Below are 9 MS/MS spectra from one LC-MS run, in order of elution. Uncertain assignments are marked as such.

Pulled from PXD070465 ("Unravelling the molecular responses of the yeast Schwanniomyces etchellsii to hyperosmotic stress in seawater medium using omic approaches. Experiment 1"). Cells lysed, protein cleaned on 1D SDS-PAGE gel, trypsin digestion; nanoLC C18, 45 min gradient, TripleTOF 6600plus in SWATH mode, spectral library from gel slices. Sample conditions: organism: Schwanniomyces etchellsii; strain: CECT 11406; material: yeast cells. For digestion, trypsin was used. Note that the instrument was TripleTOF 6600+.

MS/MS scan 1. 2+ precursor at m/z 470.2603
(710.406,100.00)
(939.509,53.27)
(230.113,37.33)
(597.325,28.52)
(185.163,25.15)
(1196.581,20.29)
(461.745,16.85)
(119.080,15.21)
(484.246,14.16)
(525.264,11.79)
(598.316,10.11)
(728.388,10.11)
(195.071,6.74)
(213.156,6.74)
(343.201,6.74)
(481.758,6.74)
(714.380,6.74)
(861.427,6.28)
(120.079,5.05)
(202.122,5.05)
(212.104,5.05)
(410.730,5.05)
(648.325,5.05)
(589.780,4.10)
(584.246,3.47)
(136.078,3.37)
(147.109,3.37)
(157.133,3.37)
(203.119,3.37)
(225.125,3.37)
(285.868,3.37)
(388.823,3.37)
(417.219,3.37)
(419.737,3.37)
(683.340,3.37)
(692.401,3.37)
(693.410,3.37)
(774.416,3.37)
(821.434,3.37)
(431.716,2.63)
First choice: TQLLSSYK
Probability correct: 80%
Alternative assignments: another sequence or form (20%)
Matched peaks: 136.08 (immonium Y), 202.12 (a2), 212.10 (b2-H2O), 230.11 (b2), 343.20 (b3), 410.73 (y7-H2O(2+)), 419.74 (y7(2+)), 461.75 (prec-NH3(2+)), 484.25 (y4), 597.33 (y5), 692.40 (y6-H2O), 710.41 (y6), 821.43 (y7-NH3)

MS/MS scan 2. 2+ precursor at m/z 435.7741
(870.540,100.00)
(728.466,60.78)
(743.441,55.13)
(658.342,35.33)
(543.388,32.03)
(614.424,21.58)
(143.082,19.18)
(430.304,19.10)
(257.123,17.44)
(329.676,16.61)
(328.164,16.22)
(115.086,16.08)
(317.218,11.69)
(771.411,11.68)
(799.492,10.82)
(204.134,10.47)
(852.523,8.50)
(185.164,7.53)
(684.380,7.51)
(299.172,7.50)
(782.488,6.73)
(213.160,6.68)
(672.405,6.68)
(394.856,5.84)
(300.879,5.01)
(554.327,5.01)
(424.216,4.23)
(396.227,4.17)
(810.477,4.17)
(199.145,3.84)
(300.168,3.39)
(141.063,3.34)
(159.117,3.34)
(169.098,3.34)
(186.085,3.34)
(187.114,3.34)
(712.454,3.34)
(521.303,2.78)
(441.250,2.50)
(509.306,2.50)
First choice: unknown

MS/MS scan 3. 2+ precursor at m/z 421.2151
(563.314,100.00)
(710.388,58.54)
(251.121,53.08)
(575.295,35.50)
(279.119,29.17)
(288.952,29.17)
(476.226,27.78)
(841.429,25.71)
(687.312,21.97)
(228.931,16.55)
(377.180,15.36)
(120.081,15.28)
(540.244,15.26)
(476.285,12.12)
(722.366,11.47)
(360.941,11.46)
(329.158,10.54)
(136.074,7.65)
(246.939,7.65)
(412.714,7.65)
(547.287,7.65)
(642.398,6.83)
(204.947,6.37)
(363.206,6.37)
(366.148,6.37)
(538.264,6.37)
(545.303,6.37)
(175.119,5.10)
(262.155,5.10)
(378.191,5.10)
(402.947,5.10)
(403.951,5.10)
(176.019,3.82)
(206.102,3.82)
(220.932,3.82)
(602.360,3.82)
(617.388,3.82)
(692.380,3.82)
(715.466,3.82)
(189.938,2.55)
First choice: MFSLSTR
Probability correct: 85%
Alternative assignments: another sequence or form (15%)
Monoisotopic mass: 840.4164 Da; Backbone bonds with an ion: 5 of 6
Matched peaks: 120.08 (immonium F), 175.12 (y1), 251.12 (a2), 279.12 (b2), 363.21 (y3), 366.15 (b3), 476.29 (y4), 545.30 (y5-H2O), 563.31 (y5), 692.38 (y6-H2O), 710.39 (y6), 841.43 (prec)

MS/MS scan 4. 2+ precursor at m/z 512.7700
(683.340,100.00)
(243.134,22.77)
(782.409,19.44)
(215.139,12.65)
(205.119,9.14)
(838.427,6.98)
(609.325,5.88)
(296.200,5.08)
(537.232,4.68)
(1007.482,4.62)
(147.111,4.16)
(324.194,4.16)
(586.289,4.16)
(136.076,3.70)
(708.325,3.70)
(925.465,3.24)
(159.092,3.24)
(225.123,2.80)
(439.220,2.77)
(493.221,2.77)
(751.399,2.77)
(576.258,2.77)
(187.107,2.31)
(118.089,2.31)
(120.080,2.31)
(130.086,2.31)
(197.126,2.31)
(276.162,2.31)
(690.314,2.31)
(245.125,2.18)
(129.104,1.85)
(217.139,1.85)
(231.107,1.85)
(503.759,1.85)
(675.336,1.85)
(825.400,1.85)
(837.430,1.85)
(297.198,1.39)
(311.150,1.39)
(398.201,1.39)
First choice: ELVPFYEK
Probability correct: 90%
Monoisotopic mass: 1023.5277 Da; Backbone bonds with an ion: 5 of 7
Matched peaks: 120.08 (immonium F), 129.10 (y1-H2O), 130.09 (y1-NH3), 136.08 (immonium Y), 147.11 (y1), 215.14 (a2), 225.12 (b2-H2O), 243.13 (b2), 324.19 (b3-H2O), 439.22 (y3), 537.23 (internal PFYE), 586.29 (y4), 683.34 (y5), 782.41 (y6)

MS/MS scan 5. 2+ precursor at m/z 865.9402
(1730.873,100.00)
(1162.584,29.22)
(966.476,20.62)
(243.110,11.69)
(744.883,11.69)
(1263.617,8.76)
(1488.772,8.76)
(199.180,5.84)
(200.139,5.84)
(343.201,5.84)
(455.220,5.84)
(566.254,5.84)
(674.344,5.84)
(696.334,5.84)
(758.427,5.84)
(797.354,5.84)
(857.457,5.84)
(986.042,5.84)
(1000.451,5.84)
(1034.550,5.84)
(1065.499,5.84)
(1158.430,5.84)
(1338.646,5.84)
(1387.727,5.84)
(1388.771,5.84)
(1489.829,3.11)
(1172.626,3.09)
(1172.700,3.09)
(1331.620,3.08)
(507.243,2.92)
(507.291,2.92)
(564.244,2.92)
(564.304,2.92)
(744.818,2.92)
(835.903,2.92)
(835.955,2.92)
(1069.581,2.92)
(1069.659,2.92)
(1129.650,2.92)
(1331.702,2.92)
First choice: NQPEEVADRIGEFVK
Probability correct: 30%
Alternative assignments: another sequence or form (70%)
Matched peaks: 243.11 (b2), 744.88 (y13(2+)), 1034.55 (y9), 1338.65 (b12), 1488.77 (y13), 1730.87 (prec)

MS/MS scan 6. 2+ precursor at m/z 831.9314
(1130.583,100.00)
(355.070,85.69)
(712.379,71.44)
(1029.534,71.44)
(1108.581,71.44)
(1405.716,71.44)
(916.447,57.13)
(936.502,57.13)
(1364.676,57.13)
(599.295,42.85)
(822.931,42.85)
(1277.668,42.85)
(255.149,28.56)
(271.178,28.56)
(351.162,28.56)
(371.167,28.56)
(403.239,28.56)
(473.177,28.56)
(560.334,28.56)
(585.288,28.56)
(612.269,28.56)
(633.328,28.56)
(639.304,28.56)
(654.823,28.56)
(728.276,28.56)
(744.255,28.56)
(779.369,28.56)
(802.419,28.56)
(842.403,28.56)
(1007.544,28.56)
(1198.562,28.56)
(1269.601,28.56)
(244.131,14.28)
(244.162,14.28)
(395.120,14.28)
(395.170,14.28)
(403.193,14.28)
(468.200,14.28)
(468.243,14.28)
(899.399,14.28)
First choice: AVSPEATADLGYIVEK
Probability correct: 85%
Alternative assignments: another sequence or form (15%)
Monoisotopic mass: 1661.8512 Da; Backbone bonds with an ion: 5 of 15
Matched peaks: 244.13 (internal ATA), 822.93 (prec-H2O(2+)), 842.40 (b9), 936.50 (y8), 1007.54 (y9), 1108.58 (y10), 1405.72 (y13)

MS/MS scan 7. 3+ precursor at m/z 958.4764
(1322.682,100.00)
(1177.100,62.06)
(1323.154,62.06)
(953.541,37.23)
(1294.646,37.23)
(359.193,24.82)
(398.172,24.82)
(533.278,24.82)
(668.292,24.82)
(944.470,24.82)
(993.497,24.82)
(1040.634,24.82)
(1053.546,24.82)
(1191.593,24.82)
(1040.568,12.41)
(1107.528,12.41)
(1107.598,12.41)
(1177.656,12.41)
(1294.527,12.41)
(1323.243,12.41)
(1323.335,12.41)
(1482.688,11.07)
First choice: TQGYAFTAEGFKEFQQSTENIIVHK
Probability correct: 60%
Alternative assignments: another sequence or form (40%)
Matched peaks: 668.29 (b6), 944.47 (y16-NH3(2+)), 953.54 (y8), 1040.57 (y9), 1177.10 (y20(2+)), 1322.68 (y23(2+))

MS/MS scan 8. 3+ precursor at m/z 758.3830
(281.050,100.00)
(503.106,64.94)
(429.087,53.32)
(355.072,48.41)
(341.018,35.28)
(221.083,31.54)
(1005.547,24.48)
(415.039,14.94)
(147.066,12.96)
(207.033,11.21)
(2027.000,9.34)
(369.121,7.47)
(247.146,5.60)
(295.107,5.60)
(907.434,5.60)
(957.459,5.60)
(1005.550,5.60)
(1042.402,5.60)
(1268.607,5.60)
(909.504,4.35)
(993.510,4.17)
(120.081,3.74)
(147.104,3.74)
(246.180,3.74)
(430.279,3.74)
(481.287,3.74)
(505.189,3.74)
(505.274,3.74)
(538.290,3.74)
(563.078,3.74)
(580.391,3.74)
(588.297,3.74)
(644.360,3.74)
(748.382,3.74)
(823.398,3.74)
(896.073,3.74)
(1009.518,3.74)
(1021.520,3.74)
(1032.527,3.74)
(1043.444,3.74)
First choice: none found

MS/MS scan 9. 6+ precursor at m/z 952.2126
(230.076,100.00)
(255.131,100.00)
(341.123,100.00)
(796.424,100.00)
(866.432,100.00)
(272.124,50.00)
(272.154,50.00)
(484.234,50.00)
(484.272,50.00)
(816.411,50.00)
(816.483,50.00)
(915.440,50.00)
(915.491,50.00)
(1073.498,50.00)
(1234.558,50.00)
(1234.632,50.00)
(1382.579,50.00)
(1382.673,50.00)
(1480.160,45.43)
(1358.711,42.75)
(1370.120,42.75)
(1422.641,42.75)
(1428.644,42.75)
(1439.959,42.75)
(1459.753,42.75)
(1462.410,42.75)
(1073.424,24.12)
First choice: none found